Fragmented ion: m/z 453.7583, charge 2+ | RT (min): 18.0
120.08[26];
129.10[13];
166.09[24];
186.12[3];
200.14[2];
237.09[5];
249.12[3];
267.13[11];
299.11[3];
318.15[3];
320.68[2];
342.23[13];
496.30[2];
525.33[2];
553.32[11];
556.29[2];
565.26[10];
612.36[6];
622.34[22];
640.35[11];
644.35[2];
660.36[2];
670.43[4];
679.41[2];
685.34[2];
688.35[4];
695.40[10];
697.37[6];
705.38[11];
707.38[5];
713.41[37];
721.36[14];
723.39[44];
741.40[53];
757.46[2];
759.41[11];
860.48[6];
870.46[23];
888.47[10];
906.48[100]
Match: AKTKAAVSM
Estimated confidence: probable
Molecular formula: C38H71N11O12S
Intensity explained: 4%
Bonds covered: 3 of 8
From protein: MBT domain-containing protein 1 (MBTD1, Q05BQ5)
Residues: 130-138
Taxon: Homo sapiens
Precursor neutral mass: 905.502 Da
Order not fixed by the main ion series: A1-K2, T3-V7
Peak labels:
| m/z | ion |
|---|---|
| 237.09 | y2 |
| 707.38 | y7 |
| 200.14 | b2 |
| 670.43 | b7 |
| 757.46 | b8 |
| 318.15 | y3-H2O |
Probable co-eluting peptide: GKRPGGSTF/2 at m/z 453.74, with y1 166.09, b2 186.12, y2 267.13, b3 342.23, b5 496.30, b6 553.32, y6 565.26, b7 640.35, y7 721.36, b8 741.40

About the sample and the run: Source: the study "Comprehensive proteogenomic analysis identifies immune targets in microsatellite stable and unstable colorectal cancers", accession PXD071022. Sample species: Homo sapiens. Recorded for this sample: material: primary tumor tissue (colon); clinical group: colorectal adenocarcinoma; extract: HLA class I peptides (W6/32 immunoprecipitation). No protease was added before measurement. Acquisition was done on Orbitrap Ascend.